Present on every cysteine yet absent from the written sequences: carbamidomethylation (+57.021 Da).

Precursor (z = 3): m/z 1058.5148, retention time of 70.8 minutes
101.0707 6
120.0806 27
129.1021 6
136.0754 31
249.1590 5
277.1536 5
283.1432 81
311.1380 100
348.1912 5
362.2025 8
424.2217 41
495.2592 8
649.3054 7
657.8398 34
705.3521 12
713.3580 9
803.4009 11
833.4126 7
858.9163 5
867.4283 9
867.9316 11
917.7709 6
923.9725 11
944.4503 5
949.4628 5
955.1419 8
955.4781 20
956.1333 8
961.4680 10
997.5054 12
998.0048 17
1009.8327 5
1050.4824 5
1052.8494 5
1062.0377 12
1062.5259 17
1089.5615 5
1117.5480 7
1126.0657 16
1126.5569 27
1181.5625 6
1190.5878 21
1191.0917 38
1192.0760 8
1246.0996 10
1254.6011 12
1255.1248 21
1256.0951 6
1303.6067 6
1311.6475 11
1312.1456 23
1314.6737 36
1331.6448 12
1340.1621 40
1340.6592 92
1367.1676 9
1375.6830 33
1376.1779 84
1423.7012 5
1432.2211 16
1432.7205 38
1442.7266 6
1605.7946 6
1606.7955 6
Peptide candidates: {"FYLAGNQEQEFLQYQPQKQQGGTQSQK": 0.99}
PTMs: none
Chemical formula: C140H209N39O46
Monoisotopic mass: 3172.5214 Da
Share of listed intensity explained: 57%
Bonds covered: 17 of 26
Precursor neutral mass: 3172.523 Da
Order taken from the database: F1-Y2, G5-N6, Q9-E10, P16-Q17, G21-Q24, S25-K27
Explained peaks:
- immonium Q, 101.0707
- immonium F, 120.0806
- y1-H2O, 129.1021
- immonium Y, 136.0754
- int(YL-CO), 249.1590
- int(YL), 277.1536
- a2, 283.1432
- b2, 311.1380
- int(YLA), 348.1912
- y3, 362.2025
- b3, 424.2217
- b4, 495.2592
- y12++, 657.8398
- y7, 705.3521
- y13-NH3++, 713.3580
- y14++, 803.4009
- y8, 833.4126
- y15-NH3++, 858.9163
- y15++, 867.4283
- y15++ isotope, 867.9316
- y16++, 923.9725
- y9-NH3, 944.4503
- y25+++, 955.1419
- y25+++ isotope, 955.4781
- y9, 961.4680
- y17++, 997.5054
- y17++ isotope, 998.0048
- y10, 1089.5615
- y19-NH3++, 1117.5480
- y19++, 1126.0657
- y20-H2O++, 1181.5625
- y20++, 1190.5878
- y20++ isotope, 1191.0917
- y21-NH3++, 1246.0996
- y21++, 1254.6011
- y12, 1314.6737
- y13, 1442.7266
- y14, 1605.7946
- y14 isotope, 1606.7955

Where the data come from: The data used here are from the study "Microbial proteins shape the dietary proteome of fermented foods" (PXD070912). Sample details: material: tempeh; extract: SDS lysate, S-Trap tryptic peptides. Proteolysis: trypsin. Recorded with HCD fragmentation (instrument: Orbitrap Exploris 480).